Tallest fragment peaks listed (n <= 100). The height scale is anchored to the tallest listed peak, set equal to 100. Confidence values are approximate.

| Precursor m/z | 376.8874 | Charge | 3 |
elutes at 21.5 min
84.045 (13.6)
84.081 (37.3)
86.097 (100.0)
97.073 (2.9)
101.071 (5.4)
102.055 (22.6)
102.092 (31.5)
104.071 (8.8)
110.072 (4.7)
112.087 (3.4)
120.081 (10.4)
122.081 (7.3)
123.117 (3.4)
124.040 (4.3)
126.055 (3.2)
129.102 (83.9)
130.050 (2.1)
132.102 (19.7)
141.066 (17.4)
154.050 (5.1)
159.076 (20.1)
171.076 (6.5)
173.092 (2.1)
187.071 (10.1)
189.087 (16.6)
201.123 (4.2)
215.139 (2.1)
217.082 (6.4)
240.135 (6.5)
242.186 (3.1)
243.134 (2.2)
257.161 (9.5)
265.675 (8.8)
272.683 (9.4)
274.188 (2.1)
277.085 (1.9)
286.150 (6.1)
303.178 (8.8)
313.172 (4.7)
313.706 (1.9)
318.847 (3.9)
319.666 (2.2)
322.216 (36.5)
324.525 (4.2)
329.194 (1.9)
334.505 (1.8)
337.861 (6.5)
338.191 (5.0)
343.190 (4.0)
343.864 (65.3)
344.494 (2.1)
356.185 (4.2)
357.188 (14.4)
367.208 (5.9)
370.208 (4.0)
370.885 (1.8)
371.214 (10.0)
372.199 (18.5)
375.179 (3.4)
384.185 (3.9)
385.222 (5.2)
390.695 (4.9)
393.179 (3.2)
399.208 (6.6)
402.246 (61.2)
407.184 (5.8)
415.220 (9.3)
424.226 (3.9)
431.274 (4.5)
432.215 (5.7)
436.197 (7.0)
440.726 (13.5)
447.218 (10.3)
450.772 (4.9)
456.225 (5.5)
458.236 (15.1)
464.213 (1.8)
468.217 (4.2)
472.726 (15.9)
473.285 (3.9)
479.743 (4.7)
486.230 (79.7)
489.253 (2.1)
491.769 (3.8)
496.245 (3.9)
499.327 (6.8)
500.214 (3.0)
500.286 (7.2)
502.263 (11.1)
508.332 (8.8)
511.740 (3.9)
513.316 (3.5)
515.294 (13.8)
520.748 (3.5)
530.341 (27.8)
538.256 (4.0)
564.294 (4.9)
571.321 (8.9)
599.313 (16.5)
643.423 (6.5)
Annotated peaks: 84.045 is imm. E-H2O, 84.081 is imm. K-NH3, 86.097 is imm. L/I, 101.071 is imm. Q, 102.055 is imm. E, 112.087 is imm. R-NH3, 257.161 is y2-NH3, 265.675 is y4²⁺, 274.188 is y2, 286.150 is b2, 313.706 is y5-NH3²⁺, 322.216 is y5²⁺, 329.194 is a3, 357.188 is b3, 370.885 is p-H2O³⁺, 371.214 is p-NH3³⁺, 385.222 is y3-NH3, 402.246 is y3, 458.236 is a4, 468.217 is b4-H2O, 486.230 is b4, 513.316 is y4-NH3, 530.341 is y4, 571.321 is a5, 599.313 is b5, 643.423 is y5
Hits:
#1 REAELKQRV, probability 99%
PTMs: none; Precursor error: -0.6 ppm; Matched intensity: 44%; Cleavages seen: 6 of 8; Protein match: Centriole and centriolar satellite protein OFD1 (OFD1, O75665); Organism: Homo sapiens; Observed mass: 1127.640 Da; Stretches of unproven order: R1-E2, R8-V9

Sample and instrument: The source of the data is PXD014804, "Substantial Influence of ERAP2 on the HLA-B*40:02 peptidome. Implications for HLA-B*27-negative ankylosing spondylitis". The sample under study is from Homo sapiens. Sample preparation did not include digestion with a protease. For these measurements the instrument was Q Exactive and fragmentation was done by HCD.